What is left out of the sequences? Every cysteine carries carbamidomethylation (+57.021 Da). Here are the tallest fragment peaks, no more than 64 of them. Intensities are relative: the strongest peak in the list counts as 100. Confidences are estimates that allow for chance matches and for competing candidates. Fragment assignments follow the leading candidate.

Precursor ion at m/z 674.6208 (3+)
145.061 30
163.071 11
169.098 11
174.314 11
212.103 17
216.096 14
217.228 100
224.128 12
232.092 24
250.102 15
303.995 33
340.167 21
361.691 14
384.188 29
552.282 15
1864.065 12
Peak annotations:
- 163.07: y2
- 250.10: y3
- 169.10: b2
- 384.19: b4
- 552.28: b6
- 145.06: y2-H2O
- 232.09: y3-H2O
Peptide matches:
1) APNTPASGANGDGSMSQTQSGS, 60%
Precursor neutral mass: 2020.841 Da

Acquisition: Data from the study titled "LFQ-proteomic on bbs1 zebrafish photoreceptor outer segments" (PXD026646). The sample was obtained from Danio rerio. Study of the role of Bbs1/BBSome in zebrafish photoreceptor outer segment protein composition. Outer segments were mechanically isolated and sucrose-gradient enriched from adult (5 month) zygotic bbs1 mutants and wild-type sibling controls (4 pooled samples each) and analysed by label-free quantitative proteomics. The sample: material: photoreceptor outer segments (retina); genotype: bbs1 knockout; time: adult, 5 months; extract: sucrose gradient enriched outer segments. Digestion: trypsin. Instrument: Q Exactive HF, HCD.